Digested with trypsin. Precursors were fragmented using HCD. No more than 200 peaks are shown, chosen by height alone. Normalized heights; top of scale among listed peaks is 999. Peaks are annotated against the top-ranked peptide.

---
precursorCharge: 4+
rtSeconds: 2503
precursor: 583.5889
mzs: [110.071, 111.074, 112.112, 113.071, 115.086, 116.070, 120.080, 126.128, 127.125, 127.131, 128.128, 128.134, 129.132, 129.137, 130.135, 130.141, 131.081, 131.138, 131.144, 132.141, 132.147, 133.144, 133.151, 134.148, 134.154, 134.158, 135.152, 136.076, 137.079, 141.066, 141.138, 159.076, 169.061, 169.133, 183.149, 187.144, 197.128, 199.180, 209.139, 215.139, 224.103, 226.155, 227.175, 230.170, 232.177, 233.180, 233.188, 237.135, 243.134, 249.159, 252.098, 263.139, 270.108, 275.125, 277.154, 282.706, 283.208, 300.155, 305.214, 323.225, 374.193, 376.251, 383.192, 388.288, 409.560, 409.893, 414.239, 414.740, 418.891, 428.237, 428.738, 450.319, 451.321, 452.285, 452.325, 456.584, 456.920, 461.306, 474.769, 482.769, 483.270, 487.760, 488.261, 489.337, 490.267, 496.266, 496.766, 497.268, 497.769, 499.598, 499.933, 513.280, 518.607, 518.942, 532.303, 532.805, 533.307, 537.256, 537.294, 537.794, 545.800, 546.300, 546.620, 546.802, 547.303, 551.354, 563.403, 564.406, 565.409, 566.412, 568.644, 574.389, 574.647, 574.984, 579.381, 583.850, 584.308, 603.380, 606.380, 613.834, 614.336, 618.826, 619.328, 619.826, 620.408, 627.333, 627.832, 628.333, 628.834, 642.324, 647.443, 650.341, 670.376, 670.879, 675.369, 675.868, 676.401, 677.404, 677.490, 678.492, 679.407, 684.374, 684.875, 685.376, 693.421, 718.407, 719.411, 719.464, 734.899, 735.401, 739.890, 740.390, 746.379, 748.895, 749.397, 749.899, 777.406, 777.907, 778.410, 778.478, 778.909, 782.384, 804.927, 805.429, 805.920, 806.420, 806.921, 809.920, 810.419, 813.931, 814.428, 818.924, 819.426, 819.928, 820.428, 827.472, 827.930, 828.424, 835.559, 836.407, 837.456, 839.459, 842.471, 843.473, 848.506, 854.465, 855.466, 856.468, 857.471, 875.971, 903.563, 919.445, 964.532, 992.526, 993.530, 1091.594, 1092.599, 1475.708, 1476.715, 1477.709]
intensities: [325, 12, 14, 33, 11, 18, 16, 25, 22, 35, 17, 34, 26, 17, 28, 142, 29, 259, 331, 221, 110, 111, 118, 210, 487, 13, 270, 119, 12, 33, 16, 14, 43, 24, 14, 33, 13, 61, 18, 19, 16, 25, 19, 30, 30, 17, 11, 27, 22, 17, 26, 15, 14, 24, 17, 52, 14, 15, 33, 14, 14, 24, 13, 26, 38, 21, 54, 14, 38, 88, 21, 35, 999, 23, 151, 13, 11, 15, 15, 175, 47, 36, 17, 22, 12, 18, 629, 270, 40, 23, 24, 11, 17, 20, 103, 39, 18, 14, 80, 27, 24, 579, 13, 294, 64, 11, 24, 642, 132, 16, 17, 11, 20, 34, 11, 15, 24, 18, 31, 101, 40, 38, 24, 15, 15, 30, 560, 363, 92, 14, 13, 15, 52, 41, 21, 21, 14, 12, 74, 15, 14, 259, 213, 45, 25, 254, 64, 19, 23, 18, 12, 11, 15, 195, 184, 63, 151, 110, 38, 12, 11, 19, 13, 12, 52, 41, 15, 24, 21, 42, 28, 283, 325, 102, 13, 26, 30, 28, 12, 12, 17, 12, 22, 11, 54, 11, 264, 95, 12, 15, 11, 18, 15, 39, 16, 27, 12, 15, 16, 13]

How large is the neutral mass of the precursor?
Taking the proton mass 1.00728 off the m/z and then multiplying by 4 gives 2330.326 Da.

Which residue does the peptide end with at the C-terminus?
K (lysine).

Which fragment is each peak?
451.32 = y1 +K[+304.2071], 564.41 = y2 +L, 282.71 = y2++, 677.49 = y3 +L, 835.56 = y5 +GT, 376.25 = b1 +[+304.2071]-A, 489.34 = b2 +L, 603.38 = b3 +N, 718.41 = b4 +D, 855.47 = b5 +H, 428.24 = b5++, 992.53 = b6 +H, 496.77 = b6++, 1091.59 = b7 +V, 546.30 = b7++, 627.83 = b8++ +Y, 418.89 = b8+++, 684.37 = b9++ +L, 456.58 = b9+++, 748.90 = b10++ +E, 499.60 = b10+++, 777.41 = b11++ +G, 518.61 = b11+++, 827.93 = b12++ +T, 837.46 = b5-H2O, 487.76 = b6-H2O++, 537.29 = b7-H2O++, 618.83 = b8-H2O++, 675.37 = b9-H2O++, 739.89 = b10-H2O++, 818.92 = b12-H2O++, 827.47 = a5, 964.53 = a6, 131.08 = internal-GT-CO, 141.07 = internal-GT-H2O, 159.08 = internal-GT, 187.14 = internal-TL-CO, 197.13 = internal-TL-H2O, 199.18 = internal-LL-CO, 209.14 = internal-HV-CO, 215.14 = internal-TL, 227.18 = internal-LL, 237.14 = internal-HV, 243.13 = internal-LE, 249.16 = internal-YL-CO, 263.14 = internal-VY, 275.13 = internal-HH, 277.15 = internal-YL, 300.16 = internal-LEG, 374.19 = internal-HHV, 513.28 = internal-HVYL, 537.26 = internal-HHVY, 110.07 = imm(H), 136.08 = imm(Y), 305.21 = whole tag, 126.13 = reporter, 127.13 = reporter, 127.13 = reporter, 128.13 = reporter, 128.13 = reporter, 129.13 = reporter, 129.14 = reporter, 130.14 = reporter, 130.14 = reporter, 131.14 = reporter, 131.14 = reporter, 132.14 = reporter, 132.15 = reporter, 133.14 = reporter, 133.15 = reporter, 134.15 = reporter, 134.15 = reporter, 134.16 = reporter, 135.15 = reporter, 111.07 = imm(H) 13C, 137.08 = imm(Y) 13C, 283.21 = y2++ 13C, 428.74 = b5++ 13C, 452.33 = y1 13C, 456.92 = b9+++ 13C, 488.26 = b6-H2O++ 13C, 497.27 = b6++ 13C, 497.77 = b6++ 13C2, 499.93 = b10+++ 13C, 518.94 = b11+++ 13C, 537.79 = b7-H2O++ 13C, 546.80 = b7++ 13C, 547.30 = b7++ 13C2, 565.41 = y2 13C, 566.41 = y2 13C2, 619.33 = b8-H2O++ 13C, 619.83 = b8-H2O++ 13C2, 628.33 = b8++ 13C, 628.83 = b8++ 13C2, 675.87 = b9-H2O++ 13C, 678.49 = y3 13C, 684.88 = b9++ 13C, 685.38 = b9++ 13C2, 719.41 = b4 13C, 740.39 = b10-H2O++ 13C, 749.40 = b10++ 13C, 749.90 = b10++ 13C2, 777.91 = b11++ 13C, 778.41 = b11++ 13C2, 778.91 = b11++ 13C3, 819.43 = b12-H2O++ 13C, 819.93 = b12-H2O++ 13C2, 820.43 = b12-H2O++ 13C3, 856.47 = b5 13C, 857.47 = b5 13C2, 993.53 = b6 13C, 1092.60 = b7 13C

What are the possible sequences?
[+304.2071]-ALNDHHVYLEGTLLK[+304.2071] (0.99)